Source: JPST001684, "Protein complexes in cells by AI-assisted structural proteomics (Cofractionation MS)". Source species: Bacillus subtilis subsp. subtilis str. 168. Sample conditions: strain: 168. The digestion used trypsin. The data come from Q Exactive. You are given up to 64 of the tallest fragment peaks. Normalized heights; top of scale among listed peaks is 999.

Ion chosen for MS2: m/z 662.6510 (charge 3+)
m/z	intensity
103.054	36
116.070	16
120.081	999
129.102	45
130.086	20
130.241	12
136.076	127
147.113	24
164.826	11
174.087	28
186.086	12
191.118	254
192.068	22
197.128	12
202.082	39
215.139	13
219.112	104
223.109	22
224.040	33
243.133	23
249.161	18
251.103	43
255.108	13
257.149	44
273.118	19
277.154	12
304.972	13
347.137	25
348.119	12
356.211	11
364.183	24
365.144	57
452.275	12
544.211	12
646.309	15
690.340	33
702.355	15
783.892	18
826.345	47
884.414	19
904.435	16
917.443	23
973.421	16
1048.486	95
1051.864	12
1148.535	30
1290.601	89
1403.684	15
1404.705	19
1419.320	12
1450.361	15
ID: FANSYLE[Methyl]VMNERENQK
Assignment confidence: low
Next best: n/a
Neutral mass: 1984.931 Da
Explained peaks: 120.08 is imm. F, 129.10 is y1-H2O, 130.09 is y1-NH3, 136.08 is imm. Y, 147.11 is y1, 174.09 is internal-NS-CO, 186.09 is internal-AN, 191.12 is a2, 202.08 is internal-NS, 215.14 is internal-E[Methyl]V-CO, 219.11 is b2, 223.11 is internal-SY-CO, 243.13 is internal-E[Methyl]V, 249.16 is internal-YL-CO, 251.10 is internal-SY, 255.11 is internal-ANS-H2O, 257.15 is internal-LE[Methyl], 273.12 is internal-ANS, 277.15 is internal-YL, 347.14 is internal-NSY-H2O, 365.14 is internal-NSY, 702.36 is y11^2, 783.89 is y12^2, 884.41 is y14^2, 917.44 is y7, 1048.49 is y8, 1290.60 is y10, 1403.68 is y11